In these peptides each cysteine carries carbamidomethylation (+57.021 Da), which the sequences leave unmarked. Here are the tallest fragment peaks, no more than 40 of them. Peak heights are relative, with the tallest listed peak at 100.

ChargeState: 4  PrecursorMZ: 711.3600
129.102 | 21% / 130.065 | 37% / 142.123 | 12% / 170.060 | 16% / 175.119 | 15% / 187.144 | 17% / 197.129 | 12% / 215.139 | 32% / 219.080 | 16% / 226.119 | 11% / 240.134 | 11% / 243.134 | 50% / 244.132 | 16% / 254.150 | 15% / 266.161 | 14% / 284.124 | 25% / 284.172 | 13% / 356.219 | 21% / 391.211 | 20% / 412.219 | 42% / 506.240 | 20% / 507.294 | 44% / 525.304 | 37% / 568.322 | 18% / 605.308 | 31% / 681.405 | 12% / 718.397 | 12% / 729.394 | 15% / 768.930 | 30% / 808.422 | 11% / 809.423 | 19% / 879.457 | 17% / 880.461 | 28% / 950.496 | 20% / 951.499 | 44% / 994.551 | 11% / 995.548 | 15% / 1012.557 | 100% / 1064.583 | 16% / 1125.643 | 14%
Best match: [+42.0106]-TGAGWGGCTVSMVPADKLPSFLANVHK
Certainty: weak, 60%
Observed mass: 2841.411 Da
Marked peaks:
- y2, 284.17
- y5, 568.32
- y6, 681.41
- y9, 1012.56
- y10, 1125.64
- y14 2+, 768.93
- y1-H2O, 129.10
- y2-H2O, 266.16
- y9-H2O, 994.55
- a3, 244.13
- PAD internal, 284.12
- PADK internal, 412.22
- PADKL internal, 525.30

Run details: Derived from Homo sapiens. Ions fragmented via HCD.